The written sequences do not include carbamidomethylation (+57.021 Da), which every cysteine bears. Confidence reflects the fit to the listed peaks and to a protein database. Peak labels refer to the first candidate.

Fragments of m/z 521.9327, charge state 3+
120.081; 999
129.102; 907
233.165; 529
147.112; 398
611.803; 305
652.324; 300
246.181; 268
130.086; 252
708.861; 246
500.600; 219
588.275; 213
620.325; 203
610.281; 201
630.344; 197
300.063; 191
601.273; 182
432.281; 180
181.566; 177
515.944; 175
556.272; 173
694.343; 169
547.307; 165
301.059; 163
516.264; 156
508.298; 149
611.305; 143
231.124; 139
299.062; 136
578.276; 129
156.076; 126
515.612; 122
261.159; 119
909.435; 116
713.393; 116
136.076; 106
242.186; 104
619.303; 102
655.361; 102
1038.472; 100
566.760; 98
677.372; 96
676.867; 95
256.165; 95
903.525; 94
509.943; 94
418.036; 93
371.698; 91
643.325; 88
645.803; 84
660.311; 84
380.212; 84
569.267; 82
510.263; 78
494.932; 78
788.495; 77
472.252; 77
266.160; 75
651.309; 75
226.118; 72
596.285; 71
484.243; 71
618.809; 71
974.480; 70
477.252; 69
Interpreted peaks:
  147.112 y1 +K
  246.181 y2 +V
  432.281 y4 +SV
  547.307 y5 +D
  694.343 y6 +M(ox)
  909.435 y8 +SQ
  1038.472 y9 +E
  588.275 y10 2+ +H
  652.324 y11 2+ +K
  708.861 y12 2+ +L
  261.159 b2 +FL
  655.361 b5 +KHE
  371.698 b6 2+ +S
  566.760 b9 2+ +QM(ox)D
  610.281 b10 2+ +S
  129.102 y1-H2O
  130.086 y1-NH3
  630.344 y6-CH4SO
  974.480 y9-CH4SO
  556.272 y10-CH4SO 2+
  620.325 y11-CH4SO 2+
  676.867 y12-CH4SO 2+
  508.298 b4-H2O
  601.273 b10-H2O 2+
  233.165 a2
  500.600 p-CH4SO 3+
  516.264 p-NH3 3+
  242.186 internal-LK
  266.160 internal-KH
  120.081 imm F
  677.372 y12-CH4SO 2+ isotope
Possible peptides: {"FLKHESQM(ox)DSVVK": 0.99}
Mods: oxidation on M8 | Molecular formula: C68H110N18O22S | Error: -0.0 ppm | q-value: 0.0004 | Taxon: Homo sapiens | Precursor neutral mass: 1562.776 Da

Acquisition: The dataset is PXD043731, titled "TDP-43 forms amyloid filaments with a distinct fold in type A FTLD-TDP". The origin of the sample is Homo sapiens. The digesting enzyme was chymotrypsin. Fragmentation by HCD; spectra measured on Orbitrap Eclipse.